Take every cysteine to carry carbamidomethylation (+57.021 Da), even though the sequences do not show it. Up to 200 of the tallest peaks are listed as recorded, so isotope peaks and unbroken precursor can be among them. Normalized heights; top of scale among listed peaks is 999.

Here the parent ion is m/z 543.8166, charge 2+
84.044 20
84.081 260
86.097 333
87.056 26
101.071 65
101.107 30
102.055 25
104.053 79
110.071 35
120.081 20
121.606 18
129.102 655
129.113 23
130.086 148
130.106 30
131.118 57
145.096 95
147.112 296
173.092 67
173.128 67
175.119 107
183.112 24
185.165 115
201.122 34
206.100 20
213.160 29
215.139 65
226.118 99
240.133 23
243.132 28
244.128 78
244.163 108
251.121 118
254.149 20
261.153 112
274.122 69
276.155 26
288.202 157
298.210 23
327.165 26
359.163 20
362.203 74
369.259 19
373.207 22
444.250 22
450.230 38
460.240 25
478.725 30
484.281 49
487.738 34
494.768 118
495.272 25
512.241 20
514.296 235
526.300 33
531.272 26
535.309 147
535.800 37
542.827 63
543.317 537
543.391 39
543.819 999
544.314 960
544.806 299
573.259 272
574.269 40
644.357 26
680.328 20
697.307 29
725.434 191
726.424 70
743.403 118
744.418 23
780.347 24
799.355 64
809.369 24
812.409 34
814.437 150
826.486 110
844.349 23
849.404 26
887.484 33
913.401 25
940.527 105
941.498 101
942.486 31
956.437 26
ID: VIRDLQTNK, 0.99
Calculated monoisotopic mass: 1085.6193 Da; Precursor mass error: -0.6 ppm; Explained intensity: 43%; Bond coverage: 6 of 8; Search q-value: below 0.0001; Measured neutral mass: 1085.619 Da
Ion assignments: 84.044 is Q-NH3 immonium, 84.081 is K-NH3 immonium, 86.097 is L/I immonium, 87.056 is N immonium, 101.071 is Q immonium, 101.107 is K immonium, 129.102 is y1-H2O, 129.113 is R immonium, 130.086 is y1-NH3, 130.106 is y1-H2O M+1, 147.112 is y1, 185.165 is a2, 213.160 is b2, 244.128 is y2-NH3, 261.153 is y2, 362.203 is y3, 369.259 is b3, 484.281 is b4, 535.309 is precursor-NH3++, 543.819 is precursor++, 725.434 is b6, 826.486 is b7, 940.527 is b8
Looks chimeric with: VTDKLASPEK, charge 2, m/z 544.30; its peaks: 201.122 is b2, 276.155 is y2, 373.207 is y3, 460.240 is y4, 644.357 is y6, 887.484 is y8, 941.498 is b9

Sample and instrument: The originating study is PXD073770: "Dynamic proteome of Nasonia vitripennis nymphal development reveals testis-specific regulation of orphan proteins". Sample organism: Nasonia vitripennis. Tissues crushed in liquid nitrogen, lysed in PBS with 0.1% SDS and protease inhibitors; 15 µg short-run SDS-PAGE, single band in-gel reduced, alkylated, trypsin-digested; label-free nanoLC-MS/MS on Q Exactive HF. The sample was digested using trypsin. The data come from Q Exactive HF.